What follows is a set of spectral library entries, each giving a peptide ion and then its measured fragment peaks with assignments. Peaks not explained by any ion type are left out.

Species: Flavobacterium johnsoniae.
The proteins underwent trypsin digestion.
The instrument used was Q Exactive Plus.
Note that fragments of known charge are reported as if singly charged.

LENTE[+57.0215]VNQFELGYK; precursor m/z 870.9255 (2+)
* 998.493 -> 100 "y8"
* 1097.560 -> 84 "y9"
* 1283.624 -> 38 "y10"
* 367.197 -> 36 "y3"
* 480.281 -> 26 "y4"
* 243.132 -> 26 "b2"
* 215.139 -> 26 "a2"
* 756.392 -> 25 "y6"
* 129.102 -> 18 "y1-H2O"
* 609.327 -> 13 "y5"
* 147.112 -> 13 "y1"
* 1498.702 -> 11 "y12"
* 1384.684 -> 10 "y11"
* 136.075 -> 10 "imm. Y"
* 357.176 -> 9 "b3"
* 626.279 -> 8 "b5-H2O"
* 402.163 -> 7 "internal NTE[+57.0215]"
* 188.103 -> 7 "internal NT-CO"
* 130.086 -> 7 "y1-NH3"
* 310.177 -> 6 "y2"
* 198.088 -> 6 "internal NT-H2O"
* 216.098 -> 6 "internal NT"
* 458.225 -> 6 "b4"
Match probability: 0.90

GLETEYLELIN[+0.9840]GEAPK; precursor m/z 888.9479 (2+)
* 616.293 -> 100 "y6"
* 971.505 -> 64 "y9"
* 1247.648 -> 53 "y11"
* 244.165 -> 50 "y2"
* 729.377 -> 46 "y7"
* 501.266 -> 35 "y5"
* 1084.594 -> 34 "y10"
* 842.467 -> 33 "y8"
* 143.118 -> 33 "a2"
* 171.113 -> 31 "b2"
* 136.076 -> 30 "imm. Y"
* 1477.747 -> 20 "y13"
* 129.102 -> 17 "y1-H2O"
* 1376.699 -> 17 "y12"
* 147.112 -> 15 "y1"
* 300.154 -> 14 "b3"
* 383.193 -> 12 "b4-H2O"
* 213.087 -> 11 "internal ET-H2O"
* 315.203 -> 10 "y3"
* 243.134 -> 10 "internal LE"
* 231.097 -> 10 "internal ET"
* 512.237 -> 10 "b5-H2O"
* 215.139 -> 8 "internal LE-CO"
* 187.071 -> 7 "internal GE"
* 356.218 -> 7 "internal LEL"
* 935.450 -> 7 "b8"
* 953.510 -> 7 "y9-H2O"
* 203.103 -> 7 "internal ET-CO"
* 693.302 -> 7 "b6"
* 130.086 -> 7 "y1-NH3"
Match probability: 0.99